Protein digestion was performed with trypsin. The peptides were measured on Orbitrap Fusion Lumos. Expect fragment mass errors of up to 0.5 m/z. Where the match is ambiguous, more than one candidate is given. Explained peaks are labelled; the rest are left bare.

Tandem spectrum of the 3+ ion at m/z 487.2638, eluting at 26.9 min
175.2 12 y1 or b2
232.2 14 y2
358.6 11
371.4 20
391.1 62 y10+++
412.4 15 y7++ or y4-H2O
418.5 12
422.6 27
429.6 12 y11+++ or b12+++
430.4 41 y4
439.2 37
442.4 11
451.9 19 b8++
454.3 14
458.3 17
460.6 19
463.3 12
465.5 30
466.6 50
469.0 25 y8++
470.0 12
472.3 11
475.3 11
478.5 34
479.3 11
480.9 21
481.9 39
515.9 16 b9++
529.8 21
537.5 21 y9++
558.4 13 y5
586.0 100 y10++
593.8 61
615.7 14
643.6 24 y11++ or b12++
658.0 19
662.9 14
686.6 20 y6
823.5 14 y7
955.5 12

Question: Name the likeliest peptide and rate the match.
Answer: {"SSDPHIHKKPTGR": "99%"}

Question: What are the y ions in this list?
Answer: y2, y4, y5, y6, y7, y8, y9 and y10.

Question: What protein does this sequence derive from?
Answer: Transmembrane protein 94 isoform X1 (TMEM94, A0A6J0UJ85), residues 527 to 539.

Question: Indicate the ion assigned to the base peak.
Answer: You are looking at y10++ at m/z 586.0, which corresponds to the last 10 residues (PHIHKKPTGR), charge 2+.

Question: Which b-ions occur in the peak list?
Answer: b8 and b9.